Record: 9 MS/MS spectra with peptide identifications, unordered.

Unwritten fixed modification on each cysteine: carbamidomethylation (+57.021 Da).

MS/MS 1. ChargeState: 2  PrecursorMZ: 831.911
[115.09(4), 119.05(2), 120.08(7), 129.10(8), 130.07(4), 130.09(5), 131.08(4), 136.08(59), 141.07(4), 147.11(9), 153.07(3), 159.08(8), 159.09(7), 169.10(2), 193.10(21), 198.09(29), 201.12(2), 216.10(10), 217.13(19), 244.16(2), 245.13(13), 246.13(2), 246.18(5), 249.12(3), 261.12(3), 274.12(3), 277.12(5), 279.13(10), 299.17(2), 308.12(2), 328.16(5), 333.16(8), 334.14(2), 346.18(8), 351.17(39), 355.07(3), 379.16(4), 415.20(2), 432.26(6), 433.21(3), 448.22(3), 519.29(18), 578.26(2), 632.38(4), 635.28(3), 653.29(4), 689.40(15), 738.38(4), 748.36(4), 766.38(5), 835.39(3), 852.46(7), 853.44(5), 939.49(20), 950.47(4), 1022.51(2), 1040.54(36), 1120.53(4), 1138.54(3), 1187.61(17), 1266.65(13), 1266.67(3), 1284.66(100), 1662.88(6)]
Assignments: 147.11 (y1 +K); 246.18 (y2 +V); 432.26 (y3 +W); 519.29 (y4 +S); 632.38 (y5 +I); 689.40 (y6 +G); 852.46 (y7 +Y); 939.49 (y8 +S); 1284.66 (y11 +TFP); 159.08 (b2 +AS); 216.10 (b3 +G); 379.16 (b4 +Y); 129.10 (y1-H2O); 130.09 (y1-NH3); 1266.65 (y11-H2O); 141.07 (b2-H2O); 198.09 (b3-H2O); 131.08 (a2); 351.17 (a4); 201.12 (internal-IS); 217.13 (internal-FP-CO); 245.13 (internal-FP); 249.12 (internal-TF); 274.12 (internal-SW); 308.12 (internal-SGY); 328.16 (internal-TFP-H2O); 346.18 (internal-TFP); 433.21 (internal-TFPS); 120.08 (imm. F); 136.08 (imm. Y); 159.09 (imm. W)
Possible peptides:
1. ASGYTFPSYGISWVK (high)
Modified residues: none | Theoretical neutral mass: 1661.8090 Da | Species: Mus musculus | Residues whose order the peaks leave open: A1-S2, T5-P7

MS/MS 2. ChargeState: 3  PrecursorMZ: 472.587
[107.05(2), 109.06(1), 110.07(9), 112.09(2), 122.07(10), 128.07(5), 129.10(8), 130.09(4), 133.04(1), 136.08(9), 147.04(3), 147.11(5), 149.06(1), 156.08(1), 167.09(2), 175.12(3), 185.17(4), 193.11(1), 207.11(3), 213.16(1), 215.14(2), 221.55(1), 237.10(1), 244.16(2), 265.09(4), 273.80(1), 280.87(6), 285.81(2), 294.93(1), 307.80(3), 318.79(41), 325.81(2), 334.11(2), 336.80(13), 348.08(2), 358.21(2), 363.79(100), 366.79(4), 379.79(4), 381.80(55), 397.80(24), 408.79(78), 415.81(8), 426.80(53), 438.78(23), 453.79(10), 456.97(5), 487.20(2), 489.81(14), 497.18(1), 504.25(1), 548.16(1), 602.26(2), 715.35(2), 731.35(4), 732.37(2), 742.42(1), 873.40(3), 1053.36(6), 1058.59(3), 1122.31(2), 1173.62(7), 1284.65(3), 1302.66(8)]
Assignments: 147.11 (y1 +K); 742.42 (y6); 1058.59 (y9 +TSK); 1173.62 (y10 +D); 1302.66 (y11 +E); 129.10 (y1-H2O); 130.09 (y1-NH3); 1284.65 (y11-H2O); 215.14 (a2); 112.09 (imm. R-NH3)
Possible peptides:
1. IEDTSKQDRPVK (fairly high)
Modified residues: none | Theoretical neutral mass: 1414.7416 Da | Species: Mus musculus | Residues whose order the peaks leave open: T4-K6, Q7-V11

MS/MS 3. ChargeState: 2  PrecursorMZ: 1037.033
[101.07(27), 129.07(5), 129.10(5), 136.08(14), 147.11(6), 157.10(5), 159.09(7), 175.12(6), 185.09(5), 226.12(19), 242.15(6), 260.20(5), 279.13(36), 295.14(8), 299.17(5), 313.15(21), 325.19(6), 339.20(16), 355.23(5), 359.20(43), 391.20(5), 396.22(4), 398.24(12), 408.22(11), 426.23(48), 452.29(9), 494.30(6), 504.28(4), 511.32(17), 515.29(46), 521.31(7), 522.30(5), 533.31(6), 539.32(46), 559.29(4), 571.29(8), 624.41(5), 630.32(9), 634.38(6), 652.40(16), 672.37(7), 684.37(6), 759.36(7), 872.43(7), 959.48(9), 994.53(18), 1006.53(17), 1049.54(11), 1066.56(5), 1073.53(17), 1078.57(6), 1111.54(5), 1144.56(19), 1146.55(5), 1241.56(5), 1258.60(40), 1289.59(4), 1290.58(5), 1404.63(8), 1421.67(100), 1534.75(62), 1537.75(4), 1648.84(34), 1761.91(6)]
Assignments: 175.12 (y1 +R); 359.20 (y3 +PS); 515.29 (y5 +GV); 630.32 (y6 +D); 759.36 (y7 +E); 959.48 (y9 +SL); 1073.53 (y10 +N); 1144.56 (y11 +A); 1258.60 (y12 +N); 1421.67 (y13 +Y); 1534.75 (y14 +I); 185.09 (b2 +SP); 313.15 (b3 +Q); 426.23 (b4 +L); 539.32 (b5 +L); 652.40 (b6 +I); 1404.63 (y13-NH3); 295.14 (b3-H2O); 408.22 (b4-H2O); 521.31 (b5-H2O); 157.10 (a2); 398.24 (a4); 511.32 (a5); 624.41 (a6); 226.12 (internal-PQ); 242.15 (internal-QL); 339.20 (internal-PQL); 355.23 (internal-QLL); 391.20 (internal-IYN); 452.29 (internal-PQLL); 504.28 (internal-LIYN); 101.07 (imm. Q); 136.08 (imm. Y)
Possible peptides:
1. SPQLLIYNANSLEDGVPSR (high)
Modified residues: none | Theoretical neutral mass: 2072.0538 Da | Species: Mus musculus | Residues whose order the peaks leave open: S1-P2, S11-L12, G15-V16, P17-S18

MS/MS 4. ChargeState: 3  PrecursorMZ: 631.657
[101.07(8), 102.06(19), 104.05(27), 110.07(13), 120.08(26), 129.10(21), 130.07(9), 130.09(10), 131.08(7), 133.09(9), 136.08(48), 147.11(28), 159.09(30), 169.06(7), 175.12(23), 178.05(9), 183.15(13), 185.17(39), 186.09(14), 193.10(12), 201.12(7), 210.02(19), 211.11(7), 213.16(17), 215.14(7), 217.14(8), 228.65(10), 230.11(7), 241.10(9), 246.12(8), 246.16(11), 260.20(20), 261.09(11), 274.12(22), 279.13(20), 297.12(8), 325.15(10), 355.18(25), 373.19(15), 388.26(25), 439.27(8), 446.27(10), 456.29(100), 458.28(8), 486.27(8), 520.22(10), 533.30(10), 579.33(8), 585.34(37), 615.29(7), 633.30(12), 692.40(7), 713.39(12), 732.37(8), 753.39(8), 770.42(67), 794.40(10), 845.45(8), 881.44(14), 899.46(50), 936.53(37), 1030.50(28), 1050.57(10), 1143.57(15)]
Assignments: 175.12 (y1 +R); 246.16 (y2 +A); 456.29 (y4 +PI); 228.65 (y4++); 585.34 (y5 +E); 713.39 (y6 +Q); 770.42 (y7 +G); 899.46 (y8 +E); 1030.50 (y9 +M); 1143.57 (y10 +L); 213.16 (b2 +LV); 486.27 (b4 +SW); 439.27 (y4-NH3); 753.39 (y7-NH3); 881.44 (y8-H2O); 732.37 (b6-H2O); 845.45 (b7-H2O); 185.17 (a2); 458.28 (a4); 186.09 (internal-GQ); 215.14 (internal-TL); 246.12 (internal-SW-CO); 261.09 (internal-ME); 274.12 (internal-SW); 355.18 (internal-VSW-H2O); 373.19 (internal-VSW); 101.07 (imm. Q); 102.06 (imm. E); 104.05 (imm. M); 136.08 (imm. Y); 159.09 (imm. W)
Possible peptides:
1. LVSWYTLMEGQEPIAR (high)
Modified residues: none | Theoretical neutral mass: 1891.9502 Da | Species: Mus musculus | Residues whose order the peaks leave open: L1-V2, S3-W4, Y5-T6, P13-I14

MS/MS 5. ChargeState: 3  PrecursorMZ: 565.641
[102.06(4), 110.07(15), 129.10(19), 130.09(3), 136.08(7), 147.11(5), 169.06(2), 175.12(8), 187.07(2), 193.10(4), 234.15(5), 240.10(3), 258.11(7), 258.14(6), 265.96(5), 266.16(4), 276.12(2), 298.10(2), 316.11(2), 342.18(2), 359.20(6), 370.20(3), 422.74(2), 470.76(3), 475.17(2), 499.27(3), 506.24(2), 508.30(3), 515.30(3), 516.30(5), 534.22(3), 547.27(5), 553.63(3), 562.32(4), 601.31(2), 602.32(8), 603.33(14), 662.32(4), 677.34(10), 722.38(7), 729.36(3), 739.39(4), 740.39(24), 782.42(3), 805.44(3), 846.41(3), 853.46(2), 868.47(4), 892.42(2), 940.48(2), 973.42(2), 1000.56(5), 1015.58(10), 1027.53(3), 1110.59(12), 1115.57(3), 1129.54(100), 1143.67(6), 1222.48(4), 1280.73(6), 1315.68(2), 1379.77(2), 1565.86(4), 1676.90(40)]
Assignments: 147.11 (y1 +K); 234.15 (y2 +S); 562.32 (y5 +SIQ); 677.34 (y6 +D); 805.44 (y7 +K); 1015.58 (y9 +PL); 508.30 (y9++); 1143.67 (y10 +K); 1280.73 (y11 +H); 1565.86 (y14 +GEV); 187.07 (b2 +EG); 316.11 (b3 +E); 129.10 (y1-H2O); 130.09 (y1-NH3); 169.06 (b2-H2O); 298.10 (b3-H2O); 662.32 (b6-H2O); 1000.56 (b9-H2O); 1115.57 (b10-H2O); 722.38 (b13-H2O++); 102.06 (a1); 110.07 (imm. H)
Possible peptides:
1. EGEVHKPLKDSIQSK (high)
Modified residues: none | Theoretical neutral mass: 1693.8999 Da | Species: Mus musculus | Residues whose order the peaks leave open: P7-L8, S11-Q13

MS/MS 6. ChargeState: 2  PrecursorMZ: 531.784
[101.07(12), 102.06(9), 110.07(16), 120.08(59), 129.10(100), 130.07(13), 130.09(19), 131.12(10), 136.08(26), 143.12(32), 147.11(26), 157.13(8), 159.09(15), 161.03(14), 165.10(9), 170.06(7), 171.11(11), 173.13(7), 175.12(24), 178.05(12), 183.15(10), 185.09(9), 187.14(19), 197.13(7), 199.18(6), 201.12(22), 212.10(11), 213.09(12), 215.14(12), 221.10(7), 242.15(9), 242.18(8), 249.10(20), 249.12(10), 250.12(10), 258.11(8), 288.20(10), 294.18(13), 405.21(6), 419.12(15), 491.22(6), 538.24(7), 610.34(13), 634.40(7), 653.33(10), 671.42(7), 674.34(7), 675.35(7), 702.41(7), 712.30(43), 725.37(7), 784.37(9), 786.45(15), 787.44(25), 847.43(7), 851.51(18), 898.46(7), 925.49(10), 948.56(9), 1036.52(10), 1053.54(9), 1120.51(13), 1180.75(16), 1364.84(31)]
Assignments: 175.12 (y1 +R); 288.20 (y2 +L); 671.42 (y6); 786.45 (y7 +D); 898.46 (y8-NH3); 249.12 (a2); 101.07 (imm. Q); 102.06 (imm. E); 120.08 (imm. F)
Possible peptides:
1. FEDLQAALR (fairly high)
Modified residues: none | Theoretical neutral mass: 1061.5506 Da | Species: Mus musculus | Residues whose order the peaks leave open: F1-E2, L4-A7

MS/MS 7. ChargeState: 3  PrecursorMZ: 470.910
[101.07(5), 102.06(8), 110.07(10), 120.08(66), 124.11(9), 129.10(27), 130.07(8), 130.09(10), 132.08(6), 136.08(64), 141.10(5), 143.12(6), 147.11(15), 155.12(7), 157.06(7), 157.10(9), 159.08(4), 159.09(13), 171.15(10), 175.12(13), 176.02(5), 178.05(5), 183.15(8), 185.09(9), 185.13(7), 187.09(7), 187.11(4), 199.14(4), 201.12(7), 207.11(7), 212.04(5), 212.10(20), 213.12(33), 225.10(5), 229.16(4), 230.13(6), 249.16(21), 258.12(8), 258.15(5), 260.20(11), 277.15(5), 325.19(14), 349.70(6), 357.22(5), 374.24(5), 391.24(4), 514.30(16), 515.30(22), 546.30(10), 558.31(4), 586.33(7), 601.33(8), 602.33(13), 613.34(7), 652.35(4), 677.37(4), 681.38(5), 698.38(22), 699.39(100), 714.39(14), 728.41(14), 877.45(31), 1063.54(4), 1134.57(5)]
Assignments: 147.11 (y1 +K); 586.33 (y5); 714.39 (y6 +Q); 877.45 (y7 +Y); 1063.54 (y8 +W); 1134.57 (y9 +A); 277.15 (b2 +YL); 129.10 (y1-H2O); 130.09 (y1-NH3); 187.11 (y2-NH3); 249.16 (a2); 101.07 (imm. Q); 102.06 (imm. E); 136.08 (imm. Y); 159.09 (imm. W)
Possible peptides:
1. YLAWYQERPGK (high)
Modified residues: none | Theoretical neutral mass: 1409.7092 Da | Species: Mus musculus | Residues whose order the peaks leave open: Y1-L2, E7-G10

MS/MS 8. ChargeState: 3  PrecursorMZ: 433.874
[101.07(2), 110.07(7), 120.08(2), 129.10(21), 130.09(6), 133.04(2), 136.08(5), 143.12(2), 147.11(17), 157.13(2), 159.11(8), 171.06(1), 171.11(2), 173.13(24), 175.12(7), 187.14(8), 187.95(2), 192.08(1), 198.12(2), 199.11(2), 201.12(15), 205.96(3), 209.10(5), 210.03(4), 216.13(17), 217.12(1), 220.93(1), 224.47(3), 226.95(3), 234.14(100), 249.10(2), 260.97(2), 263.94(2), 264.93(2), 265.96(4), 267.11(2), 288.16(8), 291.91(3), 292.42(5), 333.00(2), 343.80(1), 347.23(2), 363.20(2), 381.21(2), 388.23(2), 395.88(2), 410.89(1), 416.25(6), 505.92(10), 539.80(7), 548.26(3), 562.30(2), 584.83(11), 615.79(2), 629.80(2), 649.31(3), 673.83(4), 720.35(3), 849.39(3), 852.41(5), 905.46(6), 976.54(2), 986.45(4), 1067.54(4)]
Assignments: 175.12 (y1 +R); 388.23 (y3 +VN); 548.26 (y4 +C); 649.31 (y5 +T); 720.35 (y6 +A); 849.39 (y7 +E); 986.45 (y8 +H); 157.13 (a2); 110.07 (imm. H); 133.04 (imm. C(cam))
Possible peptides:
1. LAEHEATCVNR (fairly high)
Modified residues: only the fixed ones | Theoretical neutral mass: 1298.6037 Da | Residues whose order the peaks leave open: L1-E3, V9-N10

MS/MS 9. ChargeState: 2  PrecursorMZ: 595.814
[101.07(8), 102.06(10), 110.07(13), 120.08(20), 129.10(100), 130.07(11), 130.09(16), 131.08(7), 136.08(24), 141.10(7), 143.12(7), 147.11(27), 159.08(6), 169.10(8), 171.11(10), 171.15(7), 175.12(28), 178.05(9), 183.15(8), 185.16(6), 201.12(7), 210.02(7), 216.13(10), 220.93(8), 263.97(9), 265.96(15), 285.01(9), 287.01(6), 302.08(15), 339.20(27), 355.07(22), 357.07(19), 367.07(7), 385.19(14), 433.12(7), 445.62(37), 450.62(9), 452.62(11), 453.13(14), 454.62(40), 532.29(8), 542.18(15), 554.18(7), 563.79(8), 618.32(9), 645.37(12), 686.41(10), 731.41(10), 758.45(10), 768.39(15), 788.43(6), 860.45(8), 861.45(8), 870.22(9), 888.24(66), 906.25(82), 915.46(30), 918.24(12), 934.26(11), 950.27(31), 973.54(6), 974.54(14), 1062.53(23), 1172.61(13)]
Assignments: 147.11 (y1 +K); 768.39 (y7); 915.46 (y8 +F); 1062.53 (y9 +F); 129.10 (y1-H2O); 130.09 (y1-NH3); 101.07 (imm. Q); 120.08 (imm. F); 136.08 (imm. Y)
Possible peptides:
1. KFFSQYGSVK (fairly high)
Modified residues: none | Theoretical neutral mass: 1189.6132 Da | Species: Mus musculus | Residues whose order the peaks leave open: S4-V9

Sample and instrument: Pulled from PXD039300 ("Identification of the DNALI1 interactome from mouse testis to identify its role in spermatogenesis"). The sample derives from Mus musculus. The sample: material: testis; genotype: wild type; treatment: anti-DNALI1 immunoprecipitation; extract: anti-DNALI1 immunoprecipitate; method: Orbitrap Fusion HCD DDA. Peptides were generated by digestion with trypsin. Multiply charged fragments may be listed at their singly charged m/z, since the data were charge-deconvoluted.